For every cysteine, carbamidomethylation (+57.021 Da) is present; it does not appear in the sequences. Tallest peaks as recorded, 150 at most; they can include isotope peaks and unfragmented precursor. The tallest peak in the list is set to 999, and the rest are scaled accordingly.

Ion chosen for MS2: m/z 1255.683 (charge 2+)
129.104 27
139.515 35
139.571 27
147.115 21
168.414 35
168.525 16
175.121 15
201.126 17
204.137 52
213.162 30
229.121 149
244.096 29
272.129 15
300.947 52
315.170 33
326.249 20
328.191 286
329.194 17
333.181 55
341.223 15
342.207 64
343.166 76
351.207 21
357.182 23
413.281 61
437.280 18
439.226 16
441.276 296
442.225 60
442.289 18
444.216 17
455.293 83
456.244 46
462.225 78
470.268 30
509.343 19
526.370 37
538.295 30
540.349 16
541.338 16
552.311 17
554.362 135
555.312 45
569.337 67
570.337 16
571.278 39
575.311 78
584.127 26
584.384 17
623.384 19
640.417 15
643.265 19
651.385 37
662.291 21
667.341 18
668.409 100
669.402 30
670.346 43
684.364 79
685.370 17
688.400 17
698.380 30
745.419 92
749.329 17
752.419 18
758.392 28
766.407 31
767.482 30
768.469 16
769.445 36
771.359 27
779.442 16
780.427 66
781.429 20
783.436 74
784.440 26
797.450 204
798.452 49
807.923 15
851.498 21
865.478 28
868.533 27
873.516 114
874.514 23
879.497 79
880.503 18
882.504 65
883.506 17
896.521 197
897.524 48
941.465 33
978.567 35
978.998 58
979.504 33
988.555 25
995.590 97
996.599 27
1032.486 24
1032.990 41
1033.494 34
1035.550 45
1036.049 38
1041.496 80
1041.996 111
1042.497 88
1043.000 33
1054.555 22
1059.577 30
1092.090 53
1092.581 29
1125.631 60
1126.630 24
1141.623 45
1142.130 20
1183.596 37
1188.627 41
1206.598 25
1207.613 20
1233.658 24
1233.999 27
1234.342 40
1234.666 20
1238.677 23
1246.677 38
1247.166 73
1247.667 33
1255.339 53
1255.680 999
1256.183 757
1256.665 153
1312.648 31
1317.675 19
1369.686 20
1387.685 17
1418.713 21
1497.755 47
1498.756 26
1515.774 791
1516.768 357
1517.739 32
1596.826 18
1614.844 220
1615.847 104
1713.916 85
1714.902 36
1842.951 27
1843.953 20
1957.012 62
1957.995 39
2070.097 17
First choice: VEVLINEVVPTEEADKGILEEGK (prob. 99%)
Calculated mass: 2509.3163 Da
Explained intensity: 73%
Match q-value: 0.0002
Observed mass: 2509.351 Da
Order not fixed by the main ion series: V1-E2, A14-D15
Interpreted peaks: y1+ 147.12, y2+ 204.14, y3+ 333.18, y4+ 462.23, y5+ 575.31, y6+ 688.40, y7+ 745.42, y8+ 873.52, y10+ 1059.58, y11+ 1188.63, y12+ 1317.68, y13+ 1418.71, y14+ 1515.77, y14++ 758.39, y15+ 1614.84, y15++ 807.92, y16+ 1713.92, y17+ 1842.95, y18+ 1957.01, y18++ 979.00, y19+ 2070.10, y19++ 1035.55, y20++ 1092.09, y21++ 1141.62, b2+ 229.12, b3+ 328.19, b4+ 441.28, b5+ 554.36, b6+ 668.41, b7+ 797.45, b8+ 896.52, b9+ 995.59, y1-H2O+ 129.10, y3-H2O+ 315.17, y4-H2O+ 444.22, y14-H2O+ 1497.76, y15-H2O+ 1596.83, b6-NH3+ 651.39, b7-H2O+ 779.44, b7-NH3+ 780.43, b8-NH3+ 879.50, b9-NH3+ 978.57, a2+ 201.13, a4+ 413.28, a5+ 526.37, parent-H2O++ 1246.68, parent-NH3++ 1247.17, parent++ 1255.68, int. VL 213.16, int. NE 244.10, int. VLI 326.25, int. LIN 341.22, int. EVL 342.21, int. NEV 343.17, int. INE 357.18, int. EVLI 455.29, int. LINE 470.27, int. PTEEAD 643.27, b3+ 13C 329.19, b7-NH3+ 13C 781.43, b7+ 13C 798.45, y8+ 13C 874.51, b8-NH3+ 13C 880.50, b8+ 13C 897.52, y18++ 13C 979.50, b9+ 13C 996.60, y19++ 13C 1036.05, y21++ 13C 1142.13, parent-NH3++ 13C 1247.67, parent++ 13C 1256.18, y14-H2O+ 13C 1498.76, y14+ 13C 1516.77, y15+ 13C 1615.85, y17+ 13C 1843.95

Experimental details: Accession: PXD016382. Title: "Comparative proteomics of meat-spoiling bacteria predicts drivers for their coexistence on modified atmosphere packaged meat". Conditions of this sample: material: bacterial cells; medium: meat simulation medium; time: exponential growth phase. The protease used was trypsin. Fragment spectra were generated by HCD and measured on Q Exactive HF-X.